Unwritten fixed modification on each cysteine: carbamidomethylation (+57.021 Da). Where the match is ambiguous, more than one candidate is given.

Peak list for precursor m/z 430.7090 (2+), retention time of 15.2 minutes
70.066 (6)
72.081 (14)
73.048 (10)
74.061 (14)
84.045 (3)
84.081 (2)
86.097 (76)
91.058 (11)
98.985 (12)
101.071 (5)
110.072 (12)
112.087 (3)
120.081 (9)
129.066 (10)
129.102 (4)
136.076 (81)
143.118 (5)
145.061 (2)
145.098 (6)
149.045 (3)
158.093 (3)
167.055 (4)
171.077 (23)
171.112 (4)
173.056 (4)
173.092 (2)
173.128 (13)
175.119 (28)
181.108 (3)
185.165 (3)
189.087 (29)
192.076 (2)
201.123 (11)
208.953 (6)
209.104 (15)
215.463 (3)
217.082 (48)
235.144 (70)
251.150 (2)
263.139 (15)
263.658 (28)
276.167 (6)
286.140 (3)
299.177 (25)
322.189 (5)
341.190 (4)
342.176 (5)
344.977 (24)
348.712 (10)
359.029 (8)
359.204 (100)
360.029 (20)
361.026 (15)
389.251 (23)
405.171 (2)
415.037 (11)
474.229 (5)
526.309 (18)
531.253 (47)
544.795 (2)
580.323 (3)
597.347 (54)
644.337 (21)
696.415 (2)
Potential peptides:
1. TDIGDPSR | very high, 99%
Modified residues: none; Formula: C34H57N11O15; Explained intensity: 39%; Species: Frankia alni
Peak identities:
ion	m/z
immonium P	70.066
a1	74.061
immonium L/I	86.097
immonium R-NH3	112.087
y1-NH3	158.093
y1	175.119
a2	189.087
b2	217.082
DIG internal	286.140
y3-H2O	341.190
y3-NH3	342.176
y3	359.204
y4	474.229
y5	531.253
y6	644.337
Probably co-isolated: YVAHLTR, charge 2, m/z 430.24; its peaks: b2 263.139, y2 276.167, y3 389.251, y4 526.309, y5 597.347, y6 696.415

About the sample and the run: The sample derives from Frankia alni ACN14a. The sample: strain: ACN14a. Protease: trypsin. For these measurements the instrument was Q Exactive.